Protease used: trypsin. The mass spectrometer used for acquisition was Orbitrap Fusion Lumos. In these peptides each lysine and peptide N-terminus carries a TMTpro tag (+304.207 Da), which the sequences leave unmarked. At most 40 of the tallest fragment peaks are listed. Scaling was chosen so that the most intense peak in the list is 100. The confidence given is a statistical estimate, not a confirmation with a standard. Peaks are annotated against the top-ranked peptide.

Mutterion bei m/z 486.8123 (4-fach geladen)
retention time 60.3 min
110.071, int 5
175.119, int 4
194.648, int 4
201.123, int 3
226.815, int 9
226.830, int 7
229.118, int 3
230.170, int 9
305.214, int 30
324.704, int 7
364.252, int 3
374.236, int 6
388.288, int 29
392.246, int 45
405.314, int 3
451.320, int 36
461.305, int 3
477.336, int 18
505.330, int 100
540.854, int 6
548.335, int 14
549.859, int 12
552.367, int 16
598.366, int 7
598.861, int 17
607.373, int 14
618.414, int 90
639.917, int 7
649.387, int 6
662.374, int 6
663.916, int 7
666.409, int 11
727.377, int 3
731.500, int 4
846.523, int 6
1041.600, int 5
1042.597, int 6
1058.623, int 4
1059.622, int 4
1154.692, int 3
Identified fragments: 451.320: y1 +K | 552.367: y2 +T | 666.409: y3 +N | 549.859: y4^2 +K | 607.373: y5^2 +D | 663.916: y6^2 +I | 392.246: b1 +S | 505.330: b2 +I | 618.414: b3 +L | 731.500: b4 +I | 846.523: b5 +D | 639.917: b6^2 +K | 649.387: y3-NH3 | 324.704: y3-H2O^2 | 540.854: y4-H2O^2 | 598.366: y5-H2O^2 | 598.861: y5-NH3^2 | 364.252: a1 | 477.336: a2 | 201.123: int. ID-CO | 229.118: int. ID | 548.335: int. DK | 662.374: int. DKN | 305.214: tag ion
Ranking:
1. SILIDKNTK [almost certain, 99%]
Mods: only the fixed ones | Calculated monoisotopic mass: 1943.2237 Da | Mass error: -1.9 ppm | Matched intensity: 82% | Bond coverage: 8 of 8 | Order not shown by the fragments: none